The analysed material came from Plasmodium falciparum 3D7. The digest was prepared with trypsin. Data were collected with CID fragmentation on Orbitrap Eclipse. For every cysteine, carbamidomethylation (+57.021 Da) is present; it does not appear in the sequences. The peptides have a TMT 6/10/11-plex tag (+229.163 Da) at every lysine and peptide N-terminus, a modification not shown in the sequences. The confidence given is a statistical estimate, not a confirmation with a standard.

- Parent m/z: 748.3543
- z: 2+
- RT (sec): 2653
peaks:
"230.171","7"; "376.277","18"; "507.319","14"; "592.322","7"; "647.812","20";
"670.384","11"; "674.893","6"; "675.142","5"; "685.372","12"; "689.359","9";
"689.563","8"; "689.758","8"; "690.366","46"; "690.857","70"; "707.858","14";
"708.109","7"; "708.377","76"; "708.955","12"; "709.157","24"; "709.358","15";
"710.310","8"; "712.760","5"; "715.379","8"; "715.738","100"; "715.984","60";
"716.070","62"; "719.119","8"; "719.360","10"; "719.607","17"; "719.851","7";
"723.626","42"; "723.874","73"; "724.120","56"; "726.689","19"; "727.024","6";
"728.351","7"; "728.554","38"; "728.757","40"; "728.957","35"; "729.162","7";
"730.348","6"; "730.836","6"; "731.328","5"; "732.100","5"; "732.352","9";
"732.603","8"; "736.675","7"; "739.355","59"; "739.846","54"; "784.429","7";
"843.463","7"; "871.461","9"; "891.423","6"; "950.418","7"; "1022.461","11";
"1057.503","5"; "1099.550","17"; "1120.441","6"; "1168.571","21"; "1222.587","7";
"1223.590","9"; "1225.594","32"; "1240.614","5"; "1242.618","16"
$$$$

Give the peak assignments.
  376.277 y1 +K
  507.319 y2 +M
  670.384 y3 +Y
  784.429 y4 +N
  871.461 y5 +S
  1099.550 y7 +NN
  1120.441 b7
  728.351 b5-H3PO4
  891.423 b6-H3PO4
  1022.461 b7-H3PO4
  739.355 parent-H2O++
  739.846 parent-NH3++
  230.171 tag ion

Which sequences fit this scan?
S[+79.9663]NNSNYMK
Probability correct: 0.99

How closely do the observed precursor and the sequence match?
Theoretical m/z = 748.3545, thus error = -0.2 ppm.

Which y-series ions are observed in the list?
y1, y2, y3, y4, y5 and y7.

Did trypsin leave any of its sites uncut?
The peptide contains none.